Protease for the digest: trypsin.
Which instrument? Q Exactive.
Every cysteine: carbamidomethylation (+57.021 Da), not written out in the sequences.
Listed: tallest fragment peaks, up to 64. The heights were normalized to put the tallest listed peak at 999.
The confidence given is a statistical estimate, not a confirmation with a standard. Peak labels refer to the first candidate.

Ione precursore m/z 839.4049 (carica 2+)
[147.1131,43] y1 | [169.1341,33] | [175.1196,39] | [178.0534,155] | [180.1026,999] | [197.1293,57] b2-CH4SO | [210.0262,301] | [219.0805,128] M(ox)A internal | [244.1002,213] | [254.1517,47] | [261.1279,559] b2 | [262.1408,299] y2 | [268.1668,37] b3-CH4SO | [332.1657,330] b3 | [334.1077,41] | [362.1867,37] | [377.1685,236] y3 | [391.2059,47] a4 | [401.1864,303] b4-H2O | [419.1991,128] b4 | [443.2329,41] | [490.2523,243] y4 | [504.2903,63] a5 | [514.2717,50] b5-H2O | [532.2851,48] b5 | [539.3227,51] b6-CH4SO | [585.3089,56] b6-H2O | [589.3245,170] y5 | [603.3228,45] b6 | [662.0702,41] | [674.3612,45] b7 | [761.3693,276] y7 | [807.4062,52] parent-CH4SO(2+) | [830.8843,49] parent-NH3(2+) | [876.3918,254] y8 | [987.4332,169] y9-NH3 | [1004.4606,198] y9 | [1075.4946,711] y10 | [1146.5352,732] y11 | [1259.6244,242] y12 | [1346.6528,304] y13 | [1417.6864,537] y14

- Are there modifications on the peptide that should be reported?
  Yes, this peptide has oxidation on M2.

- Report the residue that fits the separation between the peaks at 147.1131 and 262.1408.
  The residue mass of aspartate (D) is 115.0269, which matches the gap of 115.0277.

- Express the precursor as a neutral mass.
  1676.795 Da, from (m/z − 1.00728) × 2.

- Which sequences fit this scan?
  LM(ox)ASLAAQDGDVIDDK
Probability: 99%
Alternative assignments: none close

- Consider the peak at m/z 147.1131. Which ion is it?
  Peak m/z 147.1131 -> y1: the last residue (K), charge 1+.

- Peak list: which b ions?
  b2, b3, b4, b5, b6 and b7.